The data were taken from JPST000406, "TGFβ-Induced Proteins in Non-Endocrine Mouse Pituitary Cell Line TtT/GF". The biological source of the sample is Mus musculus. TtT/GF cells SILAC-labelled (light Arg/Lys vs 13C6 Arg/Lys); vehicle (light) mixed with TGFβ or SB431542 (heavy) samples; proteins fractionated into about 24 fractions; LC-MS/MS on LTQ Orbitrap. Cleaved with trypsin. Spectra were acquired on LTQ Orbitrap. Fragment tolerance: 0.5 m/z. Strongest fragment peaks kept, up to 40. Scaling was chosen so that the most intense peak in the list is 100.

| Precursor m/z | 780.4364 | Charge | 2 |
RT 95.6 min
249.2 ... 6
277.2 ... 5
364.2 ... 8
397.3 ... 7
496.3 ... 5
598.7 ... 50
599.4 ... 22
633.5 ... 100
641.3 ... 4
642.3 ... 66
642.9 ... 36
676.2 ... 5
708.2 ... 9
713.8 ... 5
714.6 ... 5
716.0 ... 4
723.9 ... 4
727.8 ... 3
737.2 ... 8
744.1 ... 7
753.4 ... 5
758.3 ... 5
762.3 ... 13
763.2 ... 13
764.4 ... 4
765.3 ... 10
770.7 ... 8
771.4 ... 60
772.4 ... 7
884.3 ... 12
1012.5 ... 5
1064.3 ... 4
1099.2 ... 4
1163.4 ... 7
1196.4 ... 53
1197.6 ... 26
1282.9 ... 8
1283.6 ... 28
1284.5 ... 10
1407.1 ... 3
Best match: LYSPSQIGAFVLMK[+6.0201]
Assignment confidence: 99%
Modified residues: a heavy SILAC label on K14; Precursor error: +3.7 ppm; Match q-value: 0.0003; Protein's organism: Mus musculus; Precursor neutral mass: 1558.858 Da; Order not fixed by the main ion series: P4-S5, I7-F10, L12-K14
Ions assigned:
- y3+, 397.3
- y4+, 496.3
- y8+, 884.3
- y9+, 1012.5
- y11+, 1196.4
- y11++, 598.7
- y12+, 1283.6
- y12++, 642.3
- y13++, 723.9
- b2+, 277.2
- b3+, 364.2
- b6+, 676.2
- b10+, 1064.3
- b11+, 1163.4
- y7-H2O+, 753.4
- y12-H2O++, 633.5
- y11+ 13C, 1197.6
- y12+ 13C, 1284.5